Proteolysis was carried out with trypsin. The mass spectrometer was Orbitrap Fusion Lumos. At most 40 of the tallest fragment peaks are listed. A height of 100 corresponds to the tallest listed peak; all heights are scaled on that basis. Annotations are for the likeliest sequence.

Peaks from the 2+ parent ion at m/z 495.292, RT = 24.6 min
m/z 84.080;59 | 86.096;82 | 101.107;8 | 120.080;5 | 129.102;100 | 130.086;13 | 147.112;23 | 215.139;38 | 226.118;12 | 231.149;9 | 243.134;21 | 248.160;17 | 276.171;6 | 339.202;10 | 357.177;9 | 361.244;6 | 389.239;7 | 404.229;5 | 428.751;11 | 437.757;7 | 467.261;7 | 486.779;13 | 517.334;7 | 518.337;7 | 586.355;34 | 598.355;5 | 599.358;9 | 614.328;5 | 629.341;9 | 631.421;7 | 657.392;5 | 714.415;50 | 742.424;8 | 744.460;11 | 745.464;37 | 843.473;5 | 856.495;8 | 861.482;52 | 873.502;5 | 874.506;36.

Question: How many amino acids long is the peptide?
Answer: Peptide length = 9 residues.

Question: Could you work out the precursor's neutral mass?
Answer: It is 988.569 Da, since (m/z − 1.00728) × 2 gives that value.

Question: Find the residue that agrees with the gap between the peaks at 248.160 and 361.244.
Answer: The two peaks differ by 113.084; this matches leucine or isoleucine (L/I), residue mass 113.084.

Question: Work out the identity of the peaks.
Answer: 147.11 = y1, 248.16 = y2, 361.24 = y3, 586.36 = y5, 657.39 = y6, 714.42 = y7, 861.48 = y8, 276.17 = b2, 404.23 = b4, 629.34 = b6, 742.42 = b7, 843.47 = b8, 129.10 = y1-H2O, 130.09 = y1-NH3, 101.11 = a1, 486.78 = parent-NH3++, 215.14 = int(IT), 226.12 = int(PQ), 339.20 = int(PQI), 84.08 = immonium K-NH3, 86.10 = immonium L/I, 120.08 = immonium F

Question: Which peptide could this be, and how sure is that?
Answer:
  KFGAPQITK (prob. 0.99)
Apparently also in the isolation window: IENLKLEK, 2+, precursor 493.80. Ions: 243.13 = b2, 357.18 = b3, 389.24 = y3, 517.33 = y4, 598.36 = b5, 744.46 = y6, 873.50 = y7